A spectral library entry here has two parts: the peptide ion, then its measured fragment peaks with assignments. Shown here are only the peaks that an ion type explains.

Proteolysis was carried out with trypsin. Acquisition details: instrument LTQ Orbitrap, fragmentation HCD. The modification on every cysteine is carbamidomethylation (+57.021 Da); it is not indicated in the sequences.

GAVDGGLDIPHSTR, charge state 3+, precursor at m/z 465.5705
[129.066, 145] b2
[175.119, 90] y1
[200.141, 25] a3
[228.135, 109] b3
[230.078, 183] DGG internal
[250.633, 41] y4 2+
[286.141, 73] AVD internal
[290.154, 25] y5-H2O 2+
[299.159, 147] y5 2+
[315.166, 61] a4
[343.161, 211] b4
[347.191, 40] y6-NH3 2+
[355.701, 50] y6 2+
[363.200, 81] y3
[469.757, 32] y8 2+
[498.269, 31] y9 2+
[500.259, 78] y4
[526.778, 88] y10 2+
[579.299, 23] y5-H2O
[580.286, 46] y5-NH3
[584.291, 100] y11 2+
[597.311, 1000] y5
[710.395, 132] y6
[825.422, 254] y7
Confidence: very strong, 99%